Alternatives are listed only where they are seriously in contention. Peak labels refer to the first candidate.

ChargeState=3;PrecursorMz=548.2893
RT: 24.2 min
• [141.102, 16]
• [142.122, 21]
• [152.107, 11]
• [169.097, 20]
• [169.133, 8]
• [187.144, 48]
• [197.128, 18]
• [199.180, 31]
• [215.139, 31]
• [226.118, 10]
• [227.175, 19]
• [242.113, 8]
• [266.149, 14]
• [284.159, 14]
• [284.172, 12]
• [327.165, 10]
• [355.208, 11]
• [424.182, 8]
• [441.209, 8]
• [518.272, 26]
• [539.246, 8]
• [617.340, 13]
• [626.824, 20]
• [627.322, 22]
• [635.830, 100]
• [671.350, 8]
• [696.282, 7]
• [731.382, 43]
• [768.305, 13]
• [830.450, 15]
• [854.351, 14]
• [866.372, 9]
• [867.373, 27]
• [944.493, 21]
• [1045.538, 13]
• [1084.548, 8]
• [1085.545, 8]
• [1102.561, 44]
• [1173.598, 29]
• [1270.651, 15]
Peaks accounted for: {"284.17": "y2 +HK", "355.21": "y3 +A", "518.27": "y4 +Y", "617.34": "y5 +V", "731.38": "y6 +N", "830.45": "y7 +V", "944.49": "y8 +N", "1045.54": "y9 +T", "1102.56": "y10 +G", "1173.60": "y11 +A", "1270.65": "y12 +P", "635.83": "y12++", "671.35": "y13++ +A", "215.14": "b2 +LT", "1084.55": "y10-H2O", "1085.55": "y10-NH3", "626.82": "y12-H2O++", "627.32": "y12-NH3++", "197.13": "b2-H2O", "284.16": "b3-H2O", "187.14": "a2", "141.10": "internal-AP-CO", "169.10": "internal-AP", "226.12": "internal-PAG", "327.17": "internal-SAPA", "441.21": "internal-PAGTN"}
First choice: LTSAPAGTNVNVYAHK
Chance of being right: 99%
PTMs: none | Precursor error: -0.9 ppm | Cleavages seen: 13 of 15 | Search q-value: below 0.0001 | From protein: PKD domain containing protein (Fjoh_0604, A5FMD4) | Position in protein: 740-755 | Observed mass: 1641.846 Da

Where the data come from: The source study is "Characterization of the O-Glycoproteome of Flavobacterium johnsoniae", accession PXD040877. Organism of origin: Flavobacterium johnsoniae UW101. The sample: strain: UW101; extract: SDS-PAGE gel bands, trypsin digest. The sample was digested using trypsin. The mass spectrometer was Orbitrap Fusion Lumos.